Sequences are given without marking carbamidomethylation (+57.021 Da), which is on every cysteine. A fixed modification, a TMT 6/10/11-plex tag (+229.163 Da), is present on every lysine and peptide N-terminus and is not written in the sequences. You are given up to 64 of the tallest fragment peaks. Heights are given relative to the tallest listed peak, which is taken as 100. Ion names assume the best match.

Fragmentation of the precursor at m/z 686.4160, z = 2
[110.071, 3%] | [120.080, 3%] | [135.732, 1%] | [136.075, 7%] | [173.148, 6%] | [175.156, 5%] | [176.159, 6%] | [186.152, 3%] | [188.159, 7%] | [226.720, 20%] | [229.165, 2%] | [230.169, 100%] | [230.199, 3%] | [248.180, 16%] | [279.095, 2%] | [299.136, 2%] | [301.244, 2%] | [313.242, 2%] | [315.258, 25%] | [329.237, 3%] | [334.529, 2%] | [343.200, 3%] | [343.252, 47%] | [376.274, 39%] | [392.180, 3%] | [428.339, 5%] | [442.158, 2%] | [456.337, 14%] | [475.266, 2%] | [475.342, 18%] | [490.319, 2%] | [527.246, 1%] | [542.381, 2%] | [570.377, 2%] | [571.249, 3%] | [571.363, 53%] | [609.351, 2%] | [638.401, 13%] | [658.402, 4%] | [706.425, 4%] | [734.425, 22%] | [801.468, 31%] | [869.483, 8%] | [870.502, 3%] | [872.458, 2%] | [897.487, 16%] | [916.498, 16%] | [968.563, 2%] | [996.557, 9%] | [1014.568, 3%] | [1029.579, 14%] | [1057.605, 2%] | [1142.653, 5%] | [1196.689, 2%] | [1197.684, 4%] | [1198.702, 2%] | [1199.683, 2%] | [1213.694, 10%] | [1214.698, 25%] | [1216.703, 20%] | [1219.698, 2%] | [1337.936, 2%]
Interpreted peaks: 230.169 = whole tag, 571.363 = b3, 343.252 = b1, 376.274 = y1, 801.468 = y4, 315.258 = a1, 734.425 = b4, 475.342 = y2, 897.487 = b5, 916.498 = y5, 456.337 = b2, 1029.579 = y6, 638.401 = y3, 996.557 = b6, 869.483 = a5, 136.075 = Imm-Y, 428.339 = a2, 706.425 = a4, 392.180 = IDY internal, 968.563 = a6, 442.158 = DYY internal, 279.095 = DY internal
Ranked matches:
1) LIDYYVK, very high, 99%
Mods: only the fixed ones
Calculated monoisotopic mass: 1370.8215 Da
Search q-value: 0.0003
Stretches of unproven order: none

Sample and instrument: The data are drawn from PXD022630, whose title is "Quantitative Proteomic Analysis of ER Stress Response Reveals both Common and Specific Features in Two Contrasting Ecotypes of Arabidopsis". Origin (species): Arabidopsis thaliana. Sample details: material: whole seedlings. Peptides were produced with trypsin as the protease. Fragment spectra were generated by HCD and measured on Q Exactive.